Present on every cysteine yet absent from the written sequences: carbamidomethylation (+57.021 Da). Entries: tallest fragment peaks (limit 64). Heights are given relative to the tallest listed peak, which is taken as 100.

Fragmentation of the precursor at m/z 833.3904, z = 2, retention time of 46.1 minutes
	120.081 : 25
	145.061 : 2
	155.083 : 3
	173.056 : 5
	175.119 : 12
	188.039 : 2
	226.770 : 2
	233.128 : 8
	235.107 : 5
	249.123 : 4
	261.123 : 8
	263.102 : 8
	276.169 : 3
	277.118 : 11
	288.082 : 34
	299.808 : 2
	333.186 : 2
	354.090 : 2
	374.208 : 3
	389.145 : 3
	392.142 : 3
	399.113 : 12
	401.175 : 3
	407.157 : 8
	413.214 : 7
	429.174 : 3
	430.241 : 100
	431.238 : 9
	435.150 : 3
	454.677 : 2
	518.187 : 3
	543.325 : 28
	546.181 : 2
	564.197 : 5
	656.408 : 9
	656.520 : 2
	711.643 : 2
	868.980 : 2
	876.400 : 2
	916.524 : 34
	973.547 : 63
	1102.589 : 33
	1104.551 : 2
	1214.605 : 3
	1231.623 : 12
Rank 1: N(deam)GDFEEGPYIIPGTR, probability 0.98
Modified residues: deamidation on N1
Molecular formula: C74H108N18O26
Monoisotopic mass: 1664.7682 Da
Mass error: -1.2 ppm
Intensity explained: 89%
Neutral mass: 1664.766 Da
Ions assigned: immonium F = 120.081, a2 = 145.061, int. GP = 155.083, b2 = 173.056, y1 = 175.119, int. PY-CO = 233.128, int. DF-CO = 235.107, int. FE-CO = 249.123, int. PY = 261.123, int. DF = 263.102, y2 = 276.169, int. FE = 277.118, b3 = 288.082, y3 = 333.186, int. PYI = 374.208, int. DFE = 392.142, a4 = 407.157, y4-NH3 = 413.214, y4 = 430.241, b4 = 435.150, y5 = 543.325, b5-H2O = 546.181, b5 = 564.197, y6 = 656.408, y8 = 916.524, y9 = 973.547, y10 = 1102.589, y11-NH3 = 1214.605, y11 = 1231.623

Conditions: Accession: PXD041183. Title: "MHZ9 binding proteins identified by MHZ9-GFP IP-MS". This one is from Oryza sativa. Conditions of this sample: material: etiolated seedlings; treatment: ethylene; dose: 10 μL/L; time: 8 h ethylene, 2-day-old seedlings; extract: GFP-Trap immunoprecipitation. Enzyme used for proteolysis: trypsin. Instrument for these spectra: Q Exactive.